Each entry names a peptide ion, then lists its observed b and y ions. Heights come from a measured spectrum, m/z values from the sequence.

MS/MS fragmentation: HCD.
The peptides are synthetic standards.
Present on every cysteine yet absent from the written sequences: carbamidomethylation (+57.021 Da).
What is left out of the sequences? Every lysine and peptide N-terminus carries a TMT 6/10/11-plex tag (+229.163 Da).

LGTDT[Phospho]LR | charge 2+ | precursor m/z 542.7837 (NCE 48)
175.119; 100.00 [y1]
288.203; 32.01 [y2]
343.254; 29.00 [b1]
400.276; 18.99 [b2]
501.323; 18.99 [b3]
616.350; 41.99 [b4]

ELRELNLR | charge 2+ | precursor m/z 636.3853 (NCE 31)
175.119; 64.01 [y1]
288.203; 16.00 [y2]
359.213; 25.00 [b1]
457.283; 100.00 [y7(2+)]
472.297; 6.00 [b2]
492.787; 8.00 [b6(2+)]
515.330; 27.00 [y4]
549.329; 12.00 [b7(2+)]
644.373; 13.00 [y5]
757.441; 14.00 [b4]
800.474; 5.00 [y6]
913.558; 18.01 [y7]
984.568; 10.00 [b6]
1097.652; 34.01 [b7]

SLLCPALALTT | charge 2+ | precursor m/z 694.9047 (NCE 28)
120.066; 2.86 [y1]
221.113; 42.85 [y2]
334.197; 8.57 [y3]
405.234; 2.86 [y4]
430.286; 2.86 [b2]
543.370; 20.00 [b3]
703.401; 79.99 [b4]
871.491; 100.00 [b6]
984.575; 51.43 [b7]
1055.612; 91.42 [b8]
1168.696; 42.85 [b9]

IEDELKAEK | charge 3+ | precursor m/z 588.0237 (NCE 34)
343.254; 58.01 [b1]
376.276; 58.01 [y1]
467.310; 31.01 [y4(2+)]
472.297; 32.01 [b2]
505.318; 27.00 [y2]
523.852; 100.00 [y5(2+)]
576.355; 54.00 [y3]
593.858; 64.01 [b6(2+)]
629.376; 26.00 [b7(2+)]
645.887; 52.98 [y7(2+)]
693.898; 32.01 [b8(2+)]
710.408; 83.01 [y8(2+)]
716.366; 30.00 [b4]
829.450; 10.00 [b5]
933.613; 2.00 [y4]

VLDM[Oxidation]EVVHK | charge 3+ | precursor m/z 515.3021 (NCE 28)
257.171; 74.02 [y2(2+)]
306.705; 32.01 [y3(2+)]
329.239; 3.00 [b1]
356.239; 13.00 [y4(2+)]
376.276; 43.99 [y1]
420.761; 4.00 [y5(2+)]
442.323; 3.00 [b2]
513.335; 100.00 [y2]
551.792; 1.00 [y7(2+)]
557.350; 27.00 [b3]
584.815; 11.00 [b8(2+)]
608.334; 4.00 [y8(2+)]
612.403; 38.99 [y3]
704.385; 9.00 [b4]
711.471; 4.00 [y4]
833.428; 31.01 [b5]
840.514; 1.00 [y5]
932.496; 15.00 [b6]
1031.564; 10.00 [b7]

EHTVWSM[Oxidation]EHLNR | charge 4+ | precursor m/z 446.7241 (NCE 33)
175.119; 32.52 [y1]
248.639; 85.55 [b2(2+)]
270.156; 44.58 [y4(2+)]
289.162; 43.38 [y2]
299.163; 73.49 [b3(2+)]
348.698; 7.23 [b4(2+)]
359.213; 79.54 [b1]
402.246; 91.55 [y3]
408.195; 12.05 [y6(2+)]
441.737; 7.23 [b5(2+)]
451.711; 49.39 [y7(2+)]
485.253; 7.23 [b6(2+)]
496.272; 100.00 [b2]
539.305; 49.39 [y4]
544.751; 53.03 [y8(2+)]
594.285; 9.64 [y9(2+)]
597.319; 25.29 [b3]
668.347; 20.48 [y5]
696.388; 10.85 [b4]
815.383; 8.44 [y6]
902.415; 16.87 [y7]
1088.494; 3.61 [y8]

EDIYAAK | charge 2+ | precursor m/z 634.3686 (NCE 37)
359.213; 27.00 [b1]
376.276; 37.99 [y1]
447.313; 34.01 [y2]
474.240; 100.00 [b2]
518.350; 26.00 [y3]
587.324; 34.01 [b3]
681.413; 33.01 [y4]
750.387; 26.00 [b4]
794.497; 27.00 [y5]
821.424; 26.00 [b5]
892.461; 16.00 [b6]
909.524; 15.00 [y6]

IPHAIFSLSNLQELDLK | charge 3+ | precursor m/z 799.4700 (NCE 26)
324.705; 15.00 [b4(2+)]
343.254; 35.01 [b1]
376.276; 100.00 [y1]
381.247; 13.00 [b5(2+)]
454.781; 22.00 [b6(2+)]
489.360; 50.00 [y2]
498.297; 18.01 [b7(2+)]
598.355; 36.01 [b9(2+)]
604.387; 64.01 [y3]
655.377; 50.00 [b10(2+)]
711.919; 83.98 [b11(2+)]
717.471; 50.98 [y4]
775.948; 62.99 [b12(2+)]
840.470; 89.01 [b13(2+)]
846.513; 58.01 [y5]
897.012; 20.00 [b14(2+)]
954.525; 50.00 [b15(2+)]
974.572; 71.00 [y6]
1201.699; 14.00 [y8]
1288.731; 26.00 [y9]

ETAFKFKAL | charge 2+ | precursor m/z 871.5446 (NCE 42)
359.213; 100.00 [b1]
460.260; 68.02 [b2]
518.316; 14.00 [b5(2+)]
531.298; 77.98 [b3]
532.865; 5.00 [y5(2+)]
560.397; 50.00 [y3]
606.399; 10.00 [y6(2+)]
678.366; 56.98 [b4]
692.442; 15.00 [y8(2+)]
707.465; 54.98 [y4]
770.479; 33.01 [b7(2+)]
805.997; 6.00 [b8(2+)]
1035.624; 56.98 [b5]
1064.723; 23.00 [y5]
1182.692; 28.00 [b6]
1211.792; 18.01 [y6]
1282.829; 14.00 [y7]
1383.876; 26.00 [y8]

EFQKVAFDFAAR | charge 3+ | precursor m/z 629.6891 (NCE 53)
175.119; 100.00 [y1]
246.156; 10.00 [y2]
290.148; 6.00 [y5(2+)]
317.193; 12.00 [y3]
359.213; 64.99 [b1]
464.262; 77.00 [y4]
496.302; 33.01 [b4(2+)]
506.281; 24.00 [b2]
545.837; 13.00 [b5(2+)]
579.289; 6.00 [y5]
581.355; 8.00 [b6(2+)]
634.340; 26.00 [b3]
654.889; 3.00 [b7(2+)]
712.403; 9.00 [b8(2+)]
797.394; 6.00 [y7]
896.462; 3.00 [y8]

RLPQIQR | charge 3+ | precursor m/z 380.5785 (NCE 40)
175.119; 100.00 [y1]
193.639; 58.98 [b1(2+)]
250.181; 6.00 [b2(2+)]
298.708; 11.00 [b3(2+)]
303.178; 38.99 [y2]
321.190; 9.00 [y5(2+)]
362.737; 49.00 [b4(2+)]
377.732; 1.00 [y6(2+)]
386.271; 13.00 [b1]
416.262; 49.00 [y3]
419.279; 5.00 [b5(2+)]
499.355; 2.00 [b2]
544.320; 33.01 [y4]
596.408; 13.00 [b3]
641.373; 52.00 [y5]
724.467; 14.00 [b4]
754.457; 15.00 [y6]
837.551; 1.00 [b5]